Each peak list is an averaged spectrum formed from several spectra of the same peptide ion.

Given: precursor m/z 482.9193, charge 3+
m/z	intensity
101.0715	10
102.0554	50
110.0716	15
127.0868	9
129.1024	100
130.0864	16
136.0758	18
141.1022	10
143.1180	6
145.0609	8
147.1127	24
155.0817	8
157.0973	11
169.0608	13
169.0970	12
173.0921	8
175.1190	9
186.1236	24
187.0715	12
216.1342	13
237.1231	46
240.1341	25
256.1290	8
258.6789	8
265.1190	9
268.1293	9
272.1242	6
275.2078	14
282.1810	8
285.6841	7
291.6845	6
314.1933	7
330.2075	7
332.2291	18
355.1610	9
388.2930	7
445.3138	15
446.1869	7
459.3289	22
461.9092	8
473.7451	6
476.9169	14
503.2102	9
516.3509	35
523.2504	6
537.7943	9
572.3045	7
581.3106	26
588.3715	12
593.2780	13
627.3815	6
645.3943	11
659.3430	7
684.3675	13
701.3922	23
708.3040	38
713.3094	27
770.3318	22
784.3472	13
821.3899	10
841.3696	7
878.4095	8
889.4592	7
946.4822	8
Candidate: EGVSKDDAEALK(cam)K (confidence 60%) or EGVSKDDAE(cam)ALKK (confidence 15%) or EGVSKD(cam)DAEALKK (confidence 10%) or EGVSKDD(cam)AEALKK (confidence 10%)
Positional isomers that this scan does not fully resolve.
Species: Escherichia coli
Peak labels (best match): y1 at 147.1127, y2 at 332.2291, y3 at 445.3138, y4 at 516.3509, y4(2+) at 258.6789, y5 at 645.3943, y8 at 946.4822, y8(2+) at 473.7451, y9(2+) at 537.7943, y10(2+) at 581.3106, b2 at 187.0715, y1-H2O at 129.1024, y1-NH3 at 130.0864, y5-H2O at 627.3815, y5-H2O(2+) at 314.1933, y10-H2O(2+) at 572.3045, b2-H2O at 169.0608, b3-H2O at 268.1293, b4-H2O at 355.1610, b7-H2O at 713.3094, b8-H2O at 784.3472, a1 at 102.0554, parent-H2O(3+) at 476.9169, AEA internal at 272.1242, SKDD internal at 446.1869

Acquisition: The sample was prepared from Escherichia coli. MS/MS fragmentation: HCD.